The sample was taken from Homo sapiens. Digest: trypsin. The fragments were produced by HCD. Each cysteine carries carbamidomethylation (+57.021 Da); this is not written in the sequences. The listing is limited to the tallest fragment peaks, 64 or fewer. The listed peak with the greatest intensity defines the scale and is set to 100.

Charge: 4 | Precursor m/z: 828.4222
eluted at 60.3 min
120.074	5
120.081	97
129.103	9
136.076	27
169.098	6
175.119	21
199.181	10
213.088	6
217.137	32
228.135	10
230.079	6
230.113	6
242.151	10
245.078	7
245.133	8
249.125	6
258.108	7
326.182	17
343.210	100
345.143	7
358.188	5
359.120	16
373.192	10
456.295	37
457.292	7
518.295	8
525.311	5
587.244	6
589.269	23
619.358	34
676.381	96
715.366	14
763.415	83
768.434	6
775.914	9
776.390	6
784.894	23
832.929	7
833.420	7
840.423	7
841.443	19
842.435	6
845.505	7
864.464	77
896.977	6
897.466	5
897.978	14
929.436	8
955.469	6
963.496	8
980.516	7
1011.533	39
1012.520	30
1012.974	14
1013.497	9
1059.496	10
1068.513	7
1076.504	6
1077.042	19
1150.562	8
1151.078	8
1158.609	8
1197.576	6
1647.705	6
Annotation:
y1 175.119
y3 343.210
y4 456.295
y5 619.358
y6 676.381
y7 763.415
y8 864.464
y9 1011.533
y10 1158.609
b2 245.133
b3 373.192
b5 589.269
b14 2+ 784.894
b15 2+ 841.443
b16 2+ 897.978
b18 2+ 1012.520
b19 2+ 1077.042
b20 2+ 1150.562
y3-NH3 326.182
b14-NH3 2+ 776.390
b15-NH3 2+ 832.929
b19-NH3 2+ 1068.513
a2 217.137
internal PA 169.098
internal DP 213.088
internal IN 228.135
internal ND 230.079
internal QT 230.113
internal LQ 242.151
internal DE 245.078
internal FT 249.125
internal QTD 345.143
internal NDE 359.120
imm F 120.081
imm Y 136.076
Peptide call: MLQTDPTARPTINELLNDEFFTSGYIPAR (prob. 99%)
Modified residues: none | Elemental formula: C147H228N38O47S | Mass error: +7.8 ppm | Intensity explained: 81% | Backbone bonds with an ion: 16 of 28 | Measured neutral mass: 3309.660 Da | Residues whose order the peaks leave open: M1-L2, T4-D5, P6-E14, N17-D18, P27-A28